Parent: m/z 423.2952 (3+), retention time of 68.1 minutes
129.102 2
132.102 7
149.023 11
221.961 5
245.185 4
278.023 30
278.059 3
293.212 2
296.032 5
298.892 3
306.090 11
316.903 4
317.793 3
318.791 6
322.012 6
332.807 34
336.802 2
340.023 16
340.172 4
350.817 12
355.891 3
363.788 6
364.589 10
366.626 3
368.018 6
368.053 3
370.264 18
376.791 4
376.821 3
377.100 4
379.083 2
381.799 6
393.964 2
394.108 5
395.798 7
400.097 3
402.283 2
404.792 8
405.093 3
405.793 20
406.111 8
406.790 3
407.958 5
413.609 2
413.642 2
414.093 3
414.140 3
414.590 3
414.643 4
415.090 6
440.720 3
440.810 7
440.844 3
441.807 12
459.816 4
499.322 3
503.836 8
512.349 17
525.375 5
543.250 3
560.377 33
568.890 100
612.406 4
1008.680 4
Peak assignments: y1 132.102, y2 245.185, b4 499.322, b5 612.406, b9²⁺ 512.349, b10²⁺ 568.890, y8-NH3²⁺ 440.810, b9-NH3²⁺ 503.836, b10-NH3²⁺ 560.377
Best candidate: KEIKIKLGILL
Conf.: probable
Mods: none | Calculated monoisotopic mass: 1266.8639 Da | Precursor mass error: -0.1 ppm | Share of listed intensity explained: 34% | Cleavages seen: 4 of 10 | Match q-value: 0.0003 | Protein match: Regulator of G-protein signaling 5 (RGS5, O15539) | Position in protein: 17-27 | Protein's organism: Homo sapiens

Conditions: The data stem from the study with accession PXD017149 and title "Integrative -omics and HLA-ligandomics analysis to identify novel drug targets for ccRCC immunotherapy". Derived from Homo sapiens. The spectra come from peptides that were not subjected to protease digestion. The instrument in this experiment was LTQ Orbitrap; ions were fragmented by CID.